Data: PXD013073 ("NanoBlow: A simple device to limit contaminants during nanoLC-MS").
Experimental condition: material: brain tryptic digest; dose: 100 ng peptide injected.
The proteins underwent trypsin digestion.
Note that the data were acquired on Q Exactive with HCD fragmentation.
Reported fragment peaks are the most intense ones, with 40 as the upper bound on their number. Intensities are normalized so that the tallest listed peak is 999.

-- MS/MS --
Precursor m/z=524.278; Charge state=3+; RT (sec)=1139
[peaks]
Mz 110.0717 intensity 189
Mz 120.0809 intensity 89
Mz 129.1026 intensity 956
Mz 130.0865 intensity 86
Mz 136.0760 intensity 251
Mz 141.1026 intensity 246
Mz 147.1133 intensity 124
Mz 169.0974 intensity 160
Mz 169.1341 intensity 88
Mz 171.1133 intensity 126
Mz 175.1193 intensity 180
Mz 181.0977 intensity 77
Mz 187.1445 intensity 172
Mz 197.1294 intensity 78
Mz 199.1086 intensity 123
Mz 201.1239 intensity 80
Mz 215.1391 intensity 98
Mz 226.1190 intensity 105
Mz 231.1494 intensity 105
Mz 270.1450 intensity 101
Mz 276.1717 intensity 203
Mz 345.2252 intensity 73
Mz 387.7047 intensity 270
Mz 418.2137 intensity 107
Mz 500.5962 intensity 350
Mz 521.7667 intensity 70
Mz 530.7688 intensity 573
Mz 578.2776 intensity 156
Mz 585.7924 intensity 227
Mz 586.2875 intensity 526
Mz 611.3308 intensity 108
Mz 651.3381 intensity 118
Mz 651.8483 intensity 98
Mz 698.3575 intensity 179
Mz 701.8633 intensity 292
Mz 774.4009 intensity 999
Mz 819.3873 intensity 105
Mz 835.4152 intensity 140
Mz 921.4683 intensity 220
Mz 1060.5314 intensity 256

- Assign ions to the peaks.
  175.1193 -> y1 +R, 345.2252 -> y3 +AV, 611.3308 -> y5 +HE, 698.3575 -> y6 +S, 835.4152 -> y7 +H, 418.2137 -> y7²⁺, 1060.5314 -> y9 +PQ, 530.7688 -> y9²⁺, 651.3381 -> y11²⁺ +IQ, 701.8633 -> y12²⁺ +T, 500.5962 -> y13³⁺ +P, 169.0974 -> b2 +AP, 270.1450 -> b3 +T, 521.7667 -> y9-H2O²⁺, 585.7924 -> y10-H2O²⁺, 586.2875 -> y10-NH3²⁺, 141.1026 -> a2, 171.1133 -> int AV, 181.0977 -> int PT-H2O, 187.1445 -> int TI-CO, 197.1294 -> int TI-H2O, 199.1086 -> int PT, 215.1391 -> int TI, 226.1190 -> int QP, 110.0717 -> imm(H)

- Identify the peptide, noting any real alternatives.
  * APTIQPQHSHEAVR (confidence 99%)